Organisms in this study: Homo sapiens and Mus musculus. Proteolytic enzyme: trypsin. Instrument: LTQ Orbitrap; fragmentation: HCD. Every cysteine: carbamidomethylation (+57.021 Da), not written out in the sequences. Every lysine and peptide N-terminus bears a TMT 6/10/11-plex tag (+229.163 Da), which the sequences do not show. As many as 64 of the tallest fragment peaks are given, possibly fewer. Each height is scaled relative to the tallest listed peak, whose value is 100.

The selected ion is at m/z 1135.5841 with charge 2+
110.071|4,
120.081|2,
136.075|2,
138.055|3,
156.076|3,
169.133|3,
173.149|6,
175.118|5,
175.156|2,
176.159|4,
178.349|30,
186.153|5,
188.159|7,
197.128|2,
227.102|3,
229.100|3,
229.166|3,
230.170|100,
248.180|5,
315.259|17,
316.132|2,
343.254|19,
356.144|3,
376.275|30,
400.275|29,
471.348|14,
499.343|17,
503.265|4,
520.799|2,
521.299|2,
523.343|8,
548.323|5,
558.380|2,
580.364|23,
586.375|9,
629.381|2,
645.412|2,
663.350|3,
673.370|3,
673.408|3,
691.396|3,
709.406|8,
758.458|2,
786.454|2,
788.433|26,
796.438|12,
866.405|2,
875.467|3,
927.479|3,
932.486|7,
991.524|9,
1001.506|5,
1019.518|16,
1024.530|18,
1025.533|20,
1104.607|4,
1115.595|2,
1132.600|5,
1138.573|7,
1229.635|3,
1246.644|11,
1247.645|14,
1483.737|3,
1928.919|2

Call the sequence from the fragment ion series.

The precursor, m/z 1135.5841 with charge state 2+, has neutral mass 2269.154 Da.

y series | from C-terminus | start H2O + H+ (19.018):
y1 376.275: +357.257 = K(+229.16)
y2 523.343: +147.068 = F
y3 580.364: +57.021 = G
y4 709.406: +129.042 = E
y5 796.438: +87.032 = S
y6 927.479: +131.041 = M
y7 1024.530: +97.051 = P
y8 1138.573: +114.043 = N
From: last y ion; to: whole peptide (MH+); difference: 1131.59 = residues not identified by this step

b series, read from the N-terminus, beginning at a proton (1.007):
b1 343.254: +342.247 = L/I with the terminal +229.16
b2 400.275: +57.021 = G
b3 499.343: +99.068 = V
b4 586.375: +87.032 = S
b5 673.408: +87.033 = S
b6 788.433: +115.025 = D
b7 875.467: +87.034 = S
b8 932.486: +57.019 = G
b9 1019.518: +87.032 = S
b10 1132.600: +113.082 = L/I
b11 1246.644: +114.044 = N

The sequence assigned to this spectrum is IGVSSDSGSINPMSEGFK, and its computed mass is 2269.167 Da. The ladders do not distinguish L from I.

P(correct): 0.99
Fragment assignments: {"376.275": "y1", "523.343": "y2", "580.364": "y3", "709.406": "y4", "796.438": "y5", "927.479": "y6", "1024.530": "y7", "1138.573": "y8", "343.254": "b1", "400.275": "b2", "499.343": "b3", "586.375": "b4", "673.408": "b5", "788.433": "b6", "875.467": "b7", "932.486": "b8", "1019.518": "b9", "1132.600": "b10", "1246.644": "b11", "691.396": "y4-H2O", "1001.506": "b9-H2O", "315.259": "a1", "471.348": "a3", "558.380": "a4", "645.412": "a5", "991.524": "a9", "1104.607": "a10", "229.100": "PM internal", "316.132": "PMS internal", "120.081": "immonium F", "230.170": "whole tag", "1025.533": "y7 iso1", "1247.645": "b11 iso1"}